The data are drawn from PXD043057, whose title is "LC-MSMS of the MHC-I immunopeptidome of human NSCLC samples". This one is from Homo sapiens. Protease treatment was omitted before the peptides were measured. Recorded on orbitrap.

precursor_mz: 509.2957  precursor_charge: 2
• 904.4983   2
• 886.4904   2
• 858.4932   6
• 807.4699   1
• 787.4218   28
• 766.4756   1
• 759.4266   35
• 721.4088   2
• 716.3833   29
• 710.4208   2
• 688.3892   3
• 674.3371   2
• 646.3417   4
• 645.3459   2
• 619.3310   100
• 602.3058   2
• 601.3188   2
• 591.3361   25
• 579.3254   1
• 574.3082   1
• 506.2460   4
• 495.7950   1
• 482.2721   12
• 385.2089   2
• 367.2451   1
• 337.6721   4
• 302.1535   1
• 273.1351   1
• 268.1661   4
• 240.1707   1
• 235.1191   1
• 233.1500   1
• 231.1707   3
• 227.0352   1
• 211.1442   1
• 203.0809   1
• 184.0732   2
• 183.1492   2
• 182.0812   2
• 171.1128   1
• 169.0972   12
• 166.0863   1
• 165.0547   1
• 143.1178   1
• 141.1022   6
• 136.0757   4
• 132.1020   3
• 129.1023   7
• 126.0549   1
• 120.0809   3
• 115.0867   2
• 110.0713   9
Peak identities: y1 +I = 132.1020; y2 +V = 231.1707; y8 = 904.4983; b2 +LP = 211.1442; b3 +R = 367.2451; b4 +D = 482.2721; b5 +H = 619.3310; b6 +P = 716.3833; b7 +A = 787.4218; b8 +V = 886.4904; b5-H2O = 601.3188; b5-NH3 = 602.3058; b7-H2O++ = 385.2089; a2 = 183.1492; a5 = 591.3361; a6 = 688.3892; a7 = 759.4266; a8 = 858.4932; int PA-CO = 141.1022; int AV-CO = 143.1178; int PA = 169.0972; int AV = 171.1128; int HP = 235.1191; int PAV = 268.1661; int PRDH = 506.2460; int PRDHPA = 674.3371; immonium H = 110.0713
Rank 1: LPRDHPAVI
Confidence: confident, 99%
Mods: none | Chemical formula: C46H76N14O12 | Bond coverage: 8 of 8 | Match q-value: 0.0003 | Species: Homo sapiens | Precursor neutral mass: 1016.577 Da | Order taken from the database: none